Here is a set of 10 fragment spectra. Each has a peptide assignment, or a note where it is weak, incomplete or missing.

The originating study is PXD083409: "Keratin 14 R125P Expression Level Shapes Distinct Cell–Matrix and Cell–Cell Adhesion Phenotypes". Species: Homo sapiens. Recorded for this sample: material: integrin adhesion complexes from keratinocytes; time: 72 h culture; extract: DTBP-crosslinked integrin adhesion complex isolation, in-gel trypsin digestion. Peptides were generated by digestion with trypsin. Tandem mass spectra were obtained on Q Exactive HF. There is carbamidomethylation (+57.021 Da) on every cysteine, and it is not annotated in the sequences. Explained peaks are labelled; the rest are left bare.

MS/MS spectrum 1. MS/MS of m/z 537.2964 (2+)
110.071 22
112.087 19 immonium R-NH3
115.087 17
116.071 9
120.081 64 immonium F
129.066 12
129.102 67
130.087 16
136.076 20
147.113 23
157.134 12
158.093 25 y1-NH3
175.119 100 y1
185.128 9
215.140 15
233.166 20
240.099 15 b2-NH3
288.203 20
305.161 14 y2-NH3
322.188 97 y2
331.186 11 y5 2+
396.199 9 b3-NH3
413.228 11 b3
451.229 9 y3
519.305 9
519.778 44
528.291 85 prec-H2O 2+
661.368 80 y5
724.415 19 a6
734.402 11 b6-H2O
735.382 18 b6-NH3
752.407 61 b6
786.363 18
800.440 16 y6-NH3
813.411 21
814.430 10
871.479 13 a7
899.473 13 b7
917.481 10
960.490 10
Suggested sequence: QQRPLEFR [99%]

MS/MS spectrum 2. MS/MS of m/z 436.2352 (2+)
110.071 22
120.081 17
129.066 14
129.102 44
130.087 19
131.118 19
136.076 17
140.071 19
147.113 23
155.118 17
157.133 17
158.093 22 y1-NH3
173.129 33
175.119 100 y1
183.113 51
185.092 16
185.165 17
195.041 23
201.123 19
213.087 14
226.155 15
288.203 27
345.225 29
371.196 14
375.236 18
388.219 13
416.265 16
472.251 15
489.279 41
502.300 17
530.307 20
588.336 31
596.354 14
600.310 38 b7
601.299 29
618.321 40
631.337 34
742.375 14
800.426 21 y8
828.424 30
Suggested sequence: ASSLPGSPR [60%]

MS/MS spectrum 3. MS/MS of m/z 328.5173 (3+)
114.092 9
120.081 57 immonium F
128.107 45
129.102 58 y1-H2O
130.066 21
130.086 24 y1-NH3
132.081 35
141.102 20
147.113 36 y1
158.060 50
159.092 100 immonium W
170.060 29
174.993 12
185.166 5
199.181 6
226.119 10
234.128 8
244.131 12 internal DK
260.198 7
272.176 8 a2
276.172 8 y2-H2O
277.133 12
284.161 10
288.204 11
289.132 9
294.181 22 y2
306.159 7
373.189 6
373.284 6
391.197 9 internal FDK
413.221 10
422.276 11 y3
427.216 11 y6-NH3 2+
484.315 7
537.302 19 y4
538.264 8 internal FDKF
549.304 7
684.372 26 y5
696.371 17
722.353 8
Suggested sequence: IWFDKFK [99%]

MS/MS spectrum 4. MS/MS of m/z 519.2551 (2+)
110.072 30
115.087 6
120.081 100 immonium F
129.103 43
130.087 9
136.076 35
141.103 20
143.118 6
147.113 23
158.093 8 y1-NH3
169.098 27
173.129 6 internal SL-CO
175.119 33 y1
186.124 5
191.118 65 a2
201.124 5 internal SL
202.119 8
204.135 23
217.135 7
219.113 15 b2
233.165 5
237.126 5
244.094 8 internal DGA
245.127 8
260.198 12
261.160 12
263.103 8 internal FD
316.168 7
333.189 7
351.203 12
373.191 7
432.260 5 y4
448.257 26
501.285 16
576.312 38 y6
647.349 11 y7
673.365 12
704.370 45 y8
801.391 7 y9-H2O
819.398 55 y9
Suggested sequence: AFDGAGSSLGR [99%]

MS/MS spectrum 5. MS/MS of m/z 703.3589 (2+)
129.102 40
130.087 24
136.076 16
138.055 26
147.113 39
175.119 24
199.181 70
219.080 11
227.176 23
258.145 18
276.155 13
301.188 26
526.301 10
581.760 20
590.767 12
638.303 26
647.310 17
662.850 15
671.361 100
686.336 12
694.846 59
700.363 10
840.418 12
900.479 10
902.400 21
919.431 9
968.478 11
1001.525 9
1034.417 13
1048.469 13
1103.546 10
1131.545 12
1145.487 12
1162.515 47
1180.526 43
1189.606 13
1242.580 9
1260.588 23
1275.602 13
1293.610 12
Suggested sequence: unidentified

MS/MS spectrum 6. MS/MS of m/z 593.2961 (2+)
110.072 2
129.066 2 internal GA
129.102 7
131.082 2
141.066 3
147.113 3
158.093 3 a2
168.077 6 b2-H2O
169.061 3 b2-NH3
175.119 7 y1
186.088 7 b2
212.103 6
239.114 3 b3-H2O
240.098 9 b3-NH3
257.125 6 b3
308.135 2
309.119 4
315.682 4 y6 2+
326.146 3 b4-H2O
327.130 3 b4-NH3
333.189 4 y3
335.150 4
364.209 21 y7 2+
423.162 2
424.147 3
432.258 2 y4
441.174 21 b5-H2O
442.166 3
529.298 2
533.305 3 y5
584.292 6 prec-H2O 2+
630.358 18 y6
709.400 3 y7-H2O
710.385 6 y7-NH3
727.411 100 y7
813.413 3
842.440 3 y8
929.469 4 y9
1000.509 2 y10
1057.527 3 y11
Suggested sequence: QGASDPPTVASR [99%]

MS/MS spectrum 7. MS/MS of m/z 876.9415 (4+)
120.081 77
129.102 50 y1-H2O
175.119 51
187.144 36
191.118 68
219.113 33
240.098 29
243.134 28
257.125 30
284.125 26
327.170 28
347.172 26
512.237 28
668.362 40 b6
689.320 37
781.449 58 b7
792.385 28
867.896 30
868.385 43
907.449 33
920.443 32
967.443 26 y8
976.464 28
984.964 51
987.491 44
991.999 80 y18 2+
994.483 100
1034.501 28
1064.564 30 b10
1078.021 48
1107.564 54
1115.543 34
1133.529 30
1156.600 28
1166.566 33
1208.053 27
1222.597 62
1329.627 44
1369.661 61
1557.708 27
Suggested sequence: LPETQVLPGEIDETPLSKPGHDLASMEDKTEK [60%]

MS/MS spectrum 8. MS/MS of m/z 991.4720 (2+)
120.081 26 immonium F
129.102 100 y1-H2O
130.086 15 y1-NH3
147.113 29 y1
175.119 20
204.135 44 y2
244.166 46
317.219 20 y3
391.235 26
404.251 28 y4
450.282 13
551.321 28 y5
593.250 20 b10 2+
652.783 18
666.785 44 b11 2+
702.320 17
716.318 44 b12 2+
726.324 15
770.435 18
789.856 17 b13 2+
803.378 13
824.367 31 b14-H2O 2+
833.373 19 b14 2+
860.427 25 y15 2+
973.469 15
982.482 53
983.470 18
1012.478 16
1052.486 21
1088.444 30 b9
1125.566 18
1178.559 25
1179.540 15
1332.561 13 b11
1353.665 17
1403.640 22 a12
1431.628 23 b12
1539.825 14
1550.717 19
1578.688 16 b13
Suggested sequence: FDSSHDRNEPFVFSLGK [99%]

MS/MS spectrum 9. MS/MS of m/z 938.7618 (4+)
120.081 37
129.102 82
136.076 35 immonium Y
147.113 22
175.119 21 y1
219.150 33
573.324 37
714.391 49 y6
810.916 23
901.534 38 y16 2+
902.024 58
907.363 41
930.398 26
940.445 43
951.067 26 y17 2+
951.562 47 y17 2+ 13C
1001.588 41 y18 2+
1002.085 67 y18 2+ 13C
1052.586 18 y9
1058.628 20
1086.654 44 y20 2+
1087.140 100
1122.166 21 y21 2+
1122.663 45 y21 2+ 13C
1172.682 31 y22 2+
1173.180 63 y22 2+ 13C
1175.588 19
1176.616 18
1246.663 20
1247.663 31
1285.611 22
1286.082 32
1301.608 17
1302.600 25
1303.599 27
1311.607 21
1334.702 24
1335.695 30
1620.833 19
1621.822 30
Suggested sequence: SM(+15.99)GNLLEKENYLTAGLTVGQVRPLVPLQPVTQNR [90%]

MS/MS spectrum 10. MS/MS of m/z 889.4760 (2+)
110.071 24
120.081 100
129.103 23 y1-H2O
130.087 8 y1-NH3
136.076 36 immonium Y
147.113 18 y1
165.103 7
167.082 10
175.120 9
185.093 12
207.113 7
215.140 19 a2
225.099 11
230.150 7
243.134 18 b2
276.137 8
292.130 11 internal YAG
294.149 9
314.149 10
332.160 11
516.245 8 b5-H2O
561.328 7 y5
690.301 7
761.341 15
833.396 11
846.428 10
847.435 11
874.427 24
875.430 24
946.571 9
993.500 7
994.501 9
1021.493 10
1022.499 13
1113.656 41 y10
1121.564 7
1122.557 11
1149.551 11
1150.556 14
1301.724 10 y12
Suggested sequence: ELYAGMPTIQITALEK [90%]